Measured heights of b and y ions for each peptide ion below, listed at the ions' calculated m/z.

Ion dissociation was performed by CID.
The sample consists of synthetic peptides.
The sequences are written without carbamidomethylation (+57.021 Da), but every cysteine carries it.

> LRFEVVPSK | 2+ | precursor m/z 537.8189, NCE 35
215.637 [300] y4++
234.145 [600] y2
270.192 [200] b2
331.198 [5200] y3
430.266 [400] y4
529.334 [1100] y5
546.303 [600] b4
645.372 [1200] b5
744.440 [10000] b6
805.445 [300] y7
928.525 [800] b8

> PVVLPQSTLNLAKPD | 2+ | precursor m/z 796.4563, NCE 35
231.098 [700] y2
296.197 [1899] b3
359.193 [1200] y3
409.281 [2200] b4
430.230 [300] y4
506.334 [100] b5
543.314 [400] y5
543.793 [200] y10++
592.320 [600] y11++
634.392 [200] b6
648.862 [1100] y12++
657.357 [800] y6
681.411 [500] b13++
698.396 [400] y13++
721.424 [1100] b7
729.938 [900] b14++
747.930 [500] y14++
770.441 [800] y7
822.472 [400] b8
871.488 [300] y8
935.556 [600] b9
958.520 [400] y9
1049.599 [700] b10
1086.579 [200] y10
1162.683 [1200] b11
1183.632 [10000] y11
1233.720 [3999] b12
1296.716 [1500] y12
1361.815 [3601] b13
1395.784 [900] y13

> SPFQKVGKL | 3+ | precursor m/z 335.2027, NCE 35
132.102 [400] y1
185.092 [1300] b2
208.647 [500] y4++
272.694 [500] y5++
294.661 [200] b5++
317.218 [1300] y3
410.258 [10000] y7++
416.287 [700] y4
436.753 [1600] b8++
458.784 [7300] y8++
460.219 [600] b4
544.382 [200] y5
588.314 [300] b5

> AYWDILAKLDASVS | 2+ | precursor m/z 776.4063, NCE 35
292.150 [476] y3
363.187 [714] y4
478.214 [476] y5
536.214 [714] b4
566.316 [714] y11++
591.298 [1190] y6
595.316 [714] b10++
630.835 [2380] b11++
649.298 [2856] b5
659.356 [1428] y12++
674.351 [3096] b12++
719.393 [4285] y7
723.885 [10000] b13++
740.888 [476] y13++
762.382 [2856] b6
790.430 [2620] y8
833.419 [4048] b7
903.515 [2856] y9
961.514 [1666] b8
1016.599 [476] y10
1074.598 [2380] b9
1131.626 [476] y11
1189.625 [3333] b10
1260.662 [3809] b11
1347.694 [2380] b12

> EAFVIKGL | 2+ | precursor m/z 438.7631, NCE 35
189.123 [400] y2
201.087 [400] b2
317.218 [9302] y3
338.723 [1300] y6++
348.155 [400] b3
373.216 [200] b7++
430.302 [10000] y4
447.224 [200] b4
529.371 [1500] y5
560.308 [200] b5
676.439 [1100] y6
688.403 [100] b6